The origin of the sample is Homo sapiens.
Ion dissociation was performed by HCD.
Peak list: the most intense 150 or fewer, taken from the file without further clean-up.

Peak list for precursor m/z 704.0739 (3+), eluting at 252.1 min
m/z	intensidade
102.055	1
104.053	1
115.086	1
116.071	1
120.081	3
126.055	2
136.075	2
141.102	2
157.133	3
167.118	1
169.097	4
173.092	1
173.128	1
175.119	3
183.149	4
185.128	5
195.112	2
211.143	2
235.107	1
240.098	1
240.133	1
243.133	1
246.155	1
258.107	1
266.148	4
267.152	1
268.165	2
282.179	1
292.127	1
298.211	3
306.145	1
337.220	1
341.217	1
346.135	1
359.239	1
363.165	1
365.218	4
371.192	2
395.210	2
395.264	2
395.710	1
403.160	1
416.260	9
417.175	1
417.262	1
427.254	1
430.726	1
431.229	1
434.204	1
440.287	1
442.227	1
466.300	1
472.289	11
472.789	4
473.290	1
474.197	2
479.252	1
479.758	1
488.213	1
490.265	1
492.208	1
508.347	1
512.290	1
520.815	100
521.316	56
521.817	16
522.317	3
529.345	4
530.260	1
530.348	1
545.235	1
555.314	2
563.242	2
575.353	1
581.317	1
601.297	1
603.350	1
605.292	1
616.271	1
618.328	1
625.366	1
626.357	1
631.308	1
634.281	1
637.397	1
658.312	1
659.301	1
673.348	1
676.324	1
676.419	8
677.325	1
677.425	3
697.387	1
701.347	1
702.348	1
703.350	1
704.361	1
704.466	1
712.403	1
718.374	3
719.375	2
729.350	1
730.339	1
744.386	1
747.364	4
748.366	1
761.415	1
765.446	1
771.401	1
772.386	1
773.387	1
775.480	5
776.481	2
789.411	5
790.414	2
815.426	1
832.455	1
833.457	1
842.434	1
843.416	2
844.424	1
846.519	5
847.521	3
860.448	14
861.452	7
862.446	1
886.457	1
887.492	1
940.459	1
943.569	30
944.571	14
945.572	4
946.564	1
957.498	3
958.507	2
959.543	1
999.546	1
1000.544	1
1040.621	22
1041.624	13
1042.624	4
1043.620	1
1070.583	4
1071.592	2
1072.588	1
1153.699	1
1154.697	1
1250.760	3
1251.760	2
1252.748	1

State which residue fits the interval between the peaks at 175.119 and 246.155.
Delta = 71.036; match: alanine (A) (residue mass 71.037).

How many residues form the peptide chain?
A total of 20 residues.

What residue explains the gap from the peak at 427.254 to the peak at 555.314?
gap=128.060; residue=glutamine (Q); residue mass=128.059

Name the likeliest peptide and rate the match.
1. ALIEQYAAPLPPAVFLGLAR (0.99)

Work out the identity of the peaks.
520.815 [y10++], 521.316 [y10++ isotope], 943.569 [y9], 1040.621 [y10], 521.817 [y10++ 2nd isotope], 860.448 [b8], 944.571 [y9 isotope], 1041.624 [y10 isotope], 472.289 [y9++], 416.260 [y4], 676.419 [y6], 861.452 [b8 isotope], 789.411 [b7], 846.519 [y8], 185.128 [b2], 775.480 [y7], 183.149 [PL-CO internal], 472.789 [y9++ isotope], 529.345 [y5], 1070.583 [b10], 266.148 [PPA internal], 169.097 [AP internal], 945.572 [y9 2nd isotope], 1042.624 [y10 2nd isotope], 365.218 [PPAV internal], 1250.760 [y12], 157.133 [a2], 718.374 [b6], 522.317 [y10++ 3rd isotope], 175.119 [y1], 120.081 [F immonium], 847.521 [y8 isotope], 957.498 [b9], 298.211 [b3], 677.425 [y6 isotope], 1071.592 [b10 isotope], 790.414 [b7 isotope], 211.143 [PL internal], 195.112 [PP internal], 776.481 [y7 isotope], 268.165 [PAV internal], 555.314 [b5], 136.075 [Y immonium], 719.375 [b6 isotope], 141.102 [AP-CO internal], 958.507 [b9 isotope], 1251.760 [y12 isotope], 371.192 [IEQ internal], 843.416 [b8-NH3], 473.290 [y9++ 2nd isotope], 243.133 [IE internal], 282.179 [APL internal], 427.254 [b4], 842.434 [b8-H2O], 417.262 [y4 isotope], 844.424 [b8-NH3 isotope], 258.107 [EQ internal], 363.165 [QYA internal], 530.348 [y5 isotope], 235.107 [YA internal], 625.366 [PPAVFL internal], 306.145 [YAA internal], 246.155 [y2], 434.204 [QYAA internal], 292.127 [QY internal], 167.118 [b2-H2O], 359.239 [y3], 267.152 [PPA internal isotope], 1153.699 [y11], 492.208 [EQYA internal], 102.055 [E immonium], 761.415 [a7], 771.401 [b7-H2O], 1072.588 [b10 2nd isotope], 1043.620 [y10 3rd isotope], 701.347 [b6-NH3], 772.386 [b7-NH3], 240.133 [AAP internal], 240.098 [EQ-H2O internal], 1154.697 [y11 isotope], 575.353 [PLPPAV internal], 832.455 [a8]

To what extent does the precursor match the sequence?
The m/z calculates to 704.0735, so the error is +0.6 ppm.

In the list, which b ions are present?
b2, b3, b4, b5, b6, b7, b8, b9 and b10.

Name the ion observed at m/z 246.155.
The ion y2 accounts for m/z 246.155: the last 2 residues (AR), charge 1+.

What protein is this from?
Farnesyl pyrophosphate synthase (FDPS, P14324), residues 393 to 412.